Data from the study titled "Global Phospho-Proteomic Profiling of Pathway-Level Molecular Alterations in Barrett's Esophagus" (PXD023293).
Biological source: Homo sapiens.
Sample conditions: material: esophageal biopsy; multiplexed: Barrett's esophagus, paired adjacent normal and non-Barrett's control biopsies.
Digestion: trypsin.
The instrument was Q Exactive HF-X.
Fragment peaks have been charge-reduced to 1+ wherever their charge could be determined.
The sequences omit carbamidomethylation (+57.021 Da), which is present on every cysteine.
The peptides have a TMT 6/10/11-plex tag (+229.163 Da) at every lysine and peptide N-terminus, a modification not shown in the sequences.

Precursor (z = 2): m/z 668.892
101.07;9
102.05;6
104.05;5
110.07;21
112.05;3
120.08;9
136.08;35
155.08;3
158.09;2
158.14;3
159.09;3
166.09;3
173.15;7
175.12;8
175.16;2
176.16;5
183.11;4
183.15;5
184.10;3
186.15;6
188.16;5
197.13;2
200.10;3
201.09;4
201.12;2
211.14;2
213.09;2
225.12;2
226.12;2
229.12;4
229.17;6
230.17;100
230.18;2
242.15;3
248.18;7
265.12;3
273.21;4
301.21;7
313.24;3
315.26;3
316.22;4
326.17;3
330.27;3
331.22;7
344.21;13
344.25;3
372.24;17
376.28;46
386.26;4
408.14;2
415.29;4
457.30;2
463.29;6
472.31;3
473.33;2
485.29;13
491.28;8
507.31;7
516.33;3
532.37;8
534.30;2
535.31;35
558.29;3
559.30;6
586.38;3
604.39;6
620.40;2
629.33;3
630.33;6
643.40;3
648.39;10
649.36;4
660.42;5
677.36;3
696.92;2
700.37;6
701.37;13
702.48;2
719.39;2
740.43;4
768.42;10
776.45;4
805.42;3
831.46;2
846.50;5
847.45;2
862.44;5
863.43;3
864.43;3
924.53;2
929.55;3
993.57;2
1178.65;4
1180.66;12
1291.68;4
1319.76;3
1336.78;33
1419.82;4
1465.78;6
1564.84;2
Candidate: NFWQGVK [0.99]
Mods: only the fixed ones | Elemental formula: C58[13C]8H99N13[15N]2O14 | Monoisotopic mass: 1335.7705 Da | Explained intensity: 38% | Cleavages seen: 6 of 6 | Source protein: Gem-associated protein 5 (GEMIN5, Q8TEQ6) | Organism: Homo sapiens | Measured neutral mass: 1335.769 Da | Order not shown by the fragments: none
Peak labels: 101.07 Q immonium, 120.08 F immonium, 159.09 W immonium, 230.17 whole tag, 316.22 a1, 344.21 b1, 376.28 y1, 463.29 a2, 491.28 b2, 532.37 y3, 643.40 y4-NH3, 649.36 a3, 660.42 y4, 677.36 b3, 805.42 b4, 846.50 y5, 862.44 b5, 993.57 y6, 1336.78 p